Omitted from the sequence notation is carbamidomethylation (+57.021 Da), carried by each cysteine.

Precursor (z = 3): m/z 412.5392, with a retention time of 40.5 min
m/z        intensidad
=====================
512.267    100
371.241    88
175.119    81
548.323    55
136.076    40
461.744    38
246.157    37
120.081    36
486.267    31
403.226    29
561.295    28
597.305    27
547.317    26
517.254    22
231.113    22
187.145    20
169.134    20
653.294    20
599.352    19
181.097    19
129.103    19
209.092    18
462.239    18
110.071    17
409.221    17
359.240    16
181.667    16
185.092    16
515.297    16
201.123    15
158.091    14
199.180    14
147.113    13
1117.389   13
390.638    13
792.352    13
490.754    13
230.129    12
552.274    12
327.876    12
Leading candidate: DPTLRDEYAR (confidence 99%)
Modifications: none; Bond coverage: 6 of 9; Taxon: Mycobacterium tuberculosis; Order not shown by the fragments: D1-P2, L4-R5, D6-E7
What each peak is:
* 136.076 = immonium Y
* 158.091 = y1-NH3
* 175.119 = y1
* 185.092 = a2
* 246.157 = y2
* 371.241 = internal TLR
* 409.221 = y3
* 461.744 = y7^2
* 486.267 = internal TLRD
* 512.267 = y8^2
* 552.274 = y9-NH3^2
* 653.294 = y5

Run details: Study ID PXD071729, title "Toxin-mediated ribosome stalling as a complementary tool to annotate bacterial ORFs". Biological source: Mycobacterium tuberculosis H37Rv. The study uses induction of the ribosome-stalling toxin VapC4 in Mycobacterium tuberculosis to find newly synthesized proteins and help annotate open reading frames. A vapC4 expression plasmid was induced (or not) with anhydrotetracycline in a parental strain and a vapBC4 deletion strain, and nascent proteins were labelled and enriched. Digestion of the proteins employed trypsin. The instrument in this experiment was Orbitrap Eclipse.